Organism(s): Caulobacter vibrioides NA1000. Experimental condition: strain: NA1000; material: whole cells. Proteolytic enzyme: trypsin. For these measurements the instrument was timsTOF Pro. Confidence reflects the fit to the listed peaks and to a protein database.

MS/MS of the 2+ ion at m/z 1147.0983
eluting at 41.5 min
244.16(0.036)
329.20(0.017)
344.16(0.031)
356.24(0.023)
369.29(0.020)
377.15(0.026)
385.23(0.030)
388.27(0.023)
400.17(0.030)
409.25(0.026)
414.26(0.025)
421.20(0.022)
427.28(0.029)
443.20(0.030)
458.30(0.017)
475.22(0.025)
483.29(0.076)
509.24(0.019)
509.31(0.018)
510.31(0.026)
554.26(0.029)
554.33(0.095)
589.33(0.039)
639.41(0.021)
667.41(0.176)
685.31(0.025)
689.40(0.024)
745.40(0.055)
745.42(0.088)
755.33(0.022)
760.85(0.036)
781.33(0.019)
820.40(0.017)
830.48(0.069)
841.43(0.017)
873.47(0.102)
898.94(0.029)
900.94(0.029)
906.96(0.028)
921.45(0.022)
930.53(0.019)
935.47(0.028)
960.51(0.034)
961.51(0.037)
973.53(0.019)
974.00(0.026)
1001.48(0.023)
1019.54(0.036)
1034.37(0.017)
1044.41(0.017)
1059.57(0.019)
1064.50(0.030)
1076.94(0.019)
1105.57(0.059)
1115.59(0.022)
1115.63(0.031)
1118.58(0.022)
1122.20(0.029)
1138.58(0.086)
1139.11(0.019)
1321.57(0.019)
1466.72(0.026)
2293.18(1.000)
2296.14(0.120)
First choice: LAAVQALYQM[Oxidation]EVSGAGVDSVIR
Conf.: 90%
Modifications: oxidation on M10; Theoretical neutral mass: 2292.1784 Da; Share of listed intensity explained: 58%; Bond coverage: 10 of 21; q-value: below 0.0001; Source protein: Transcription antitermination protein NusB (nusB, B8H535); Protein positions: 14-35; Taxon: Caulobacter vibrioides; Measured neutral mass: 2292.182 Da
Assignments:
m/z 483.29: b5
m/z 554.33: b6
m/z 589.33: y5
m/z 667.41: b7
m/z 745.42: y7
m/z 830.48: b8
m/z 873.47: y9
m/z 960.51: y10
m/z 961.51: y10 M+1
m/z 1059.57: y11
m/z 1105.57: b10
m/z 1138.58: p-NH3++
m/z 2293.18: p